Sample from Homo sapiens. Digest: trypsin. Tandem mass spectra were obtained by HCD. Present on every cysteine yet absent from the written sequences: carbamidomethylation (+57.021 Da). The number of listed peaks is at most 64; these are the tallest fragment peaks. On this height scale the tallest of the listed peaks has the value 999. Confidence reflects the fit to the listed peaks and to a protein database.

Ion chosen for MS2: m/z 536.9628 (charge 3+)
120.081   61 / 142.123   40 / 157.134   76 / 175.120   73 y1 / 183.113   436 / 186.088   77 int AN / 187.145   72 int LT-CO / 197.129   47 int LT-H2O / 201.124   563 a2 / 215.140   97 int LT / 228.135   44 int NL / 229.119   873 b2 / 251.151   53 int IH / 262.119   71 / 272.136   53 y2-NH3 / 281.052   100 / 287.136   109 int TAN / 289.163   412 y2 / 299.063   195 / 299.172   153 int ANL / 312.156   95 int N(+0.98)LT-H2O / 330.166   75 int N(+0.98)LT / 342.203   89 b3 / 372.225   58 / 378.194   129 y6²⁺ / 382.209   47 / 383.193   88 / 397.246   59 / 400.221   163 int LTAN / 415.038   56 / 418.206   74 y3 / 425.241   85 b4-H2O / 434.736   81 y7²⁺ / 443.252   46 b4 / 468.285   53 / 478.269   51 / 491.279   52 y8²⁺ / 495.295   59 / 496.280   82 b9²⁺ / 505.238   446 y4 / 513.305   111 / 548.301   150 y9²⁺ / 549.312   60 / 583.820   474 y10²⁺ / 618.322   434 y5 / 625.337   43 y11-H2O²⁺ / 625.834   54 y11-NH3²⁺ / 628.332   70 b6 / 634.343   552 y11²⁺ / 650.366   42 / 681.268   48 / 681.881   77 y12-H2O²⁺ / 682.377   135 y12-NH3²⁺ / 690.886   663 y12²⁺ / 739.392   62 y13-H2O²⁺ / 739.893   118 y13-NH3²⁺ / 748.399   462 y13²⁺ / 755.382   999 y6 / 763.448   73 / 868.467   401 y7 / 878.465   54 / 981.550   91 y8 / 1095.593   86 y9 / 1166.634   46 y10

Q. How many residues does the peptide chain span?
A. A total of 14 residues.

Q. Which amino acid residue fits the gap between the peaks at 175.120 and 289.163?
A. Observed difference: 114.043. Matching residue: asparagine (N). Residue mass: 114.043.

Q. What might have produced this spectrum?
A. IN(+0.98)LTANLIHLSENR
Estimated probability: 99%

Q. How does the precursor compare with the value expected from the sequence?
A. Expected m/z 536.9616; deviation +2.1 ppm.

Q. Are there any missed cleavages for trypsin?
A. None were missed.